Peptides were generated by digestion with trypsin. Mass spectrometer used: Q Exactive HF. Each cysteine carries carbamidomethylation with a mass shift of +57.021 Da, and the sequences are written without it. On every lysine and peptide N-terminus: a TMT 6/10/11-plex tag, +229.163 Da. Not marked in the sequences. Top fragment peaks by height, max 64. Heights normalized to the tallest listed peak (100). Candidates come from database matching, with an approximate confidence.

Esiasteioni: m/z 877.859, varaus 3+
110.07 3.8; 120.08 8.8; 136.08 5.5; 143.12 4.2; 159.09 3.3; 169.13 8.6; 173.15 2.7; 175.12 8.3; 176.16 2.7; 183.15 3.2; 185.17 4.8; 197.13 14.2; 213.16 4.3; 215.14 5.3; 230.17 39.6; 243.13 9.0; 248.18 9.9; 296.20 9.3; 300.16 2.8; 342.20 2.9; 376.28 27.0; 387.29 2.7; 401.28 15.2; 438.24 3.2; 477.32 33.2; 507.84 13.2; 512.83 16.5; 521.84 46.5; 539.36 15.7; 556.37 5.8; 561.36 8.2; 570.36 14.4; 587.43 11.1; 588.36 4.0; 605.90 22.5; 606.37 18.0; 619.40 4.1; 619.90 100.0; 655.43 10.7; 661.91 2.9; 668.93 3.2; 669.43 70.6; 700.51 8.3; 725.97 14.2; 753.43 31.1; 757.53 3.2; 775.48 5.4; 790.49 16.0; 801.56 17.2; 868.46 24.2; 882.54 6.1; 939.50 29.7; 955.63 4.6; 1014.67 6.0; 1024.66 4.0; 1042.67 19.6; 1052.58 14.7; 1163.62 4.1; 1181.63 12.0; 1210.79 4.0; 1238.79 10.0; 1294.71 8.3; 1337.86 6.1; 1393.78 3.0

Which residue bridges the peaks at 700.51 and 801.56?
Measured gap 101.05 versus residue mass 101.05: a match to threonine (T).

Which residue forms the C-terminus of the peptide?
Lysine, i.e. K.

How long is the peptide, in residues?
Residue count: 18.

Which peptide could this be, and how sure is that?
KITPGSPVVIELADFETK
How sure: 0.99
Competing matches: none

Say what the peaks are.
376.28 y1+
477.32 y2+
606.37 y3+
753.43 y4+
868.46 y5+
939.50 y6+
1052.58 y7+
1181.63 y8+
1294.71 y9+
1393.78 y10+
587.43 b1+
700.51 b2+
801.56 b3+
401.28 b3++
955.63 b5+
1042.67 b6+
521.84 b6++
570.36 b7++
1238.79 b8+
619.90 b8++
1337.86 b9+
669.43 b9++
725.97 b10++
790.49 b11++
588.36 y3-H2O+
1163.62 y8-H2O+
1024.66 b6-H2O+
512.83 b6-H2O++
561.36 b7-H2O++
1014.67 a6+
1210.79 a8+
169.13 internal PV-CO
185.17 internal VI-CO
197.13 internal PV
213.16 internal VI
215.14 internal IT
243.13 internal IE
296.20 internal PVV
300.16 internal LAD
342.20 internal VIE
438.24 internal PGSPV
120.08 imm(F)
230.17 cleaved tag

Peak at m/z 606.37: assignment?
m/z 606.37 is identified as y3+, representing the last 3 residues (ETK), charge 1+.

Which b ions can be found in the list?
b1, b2, b3, b5, b6, b7, b8, b9, b10 and b11.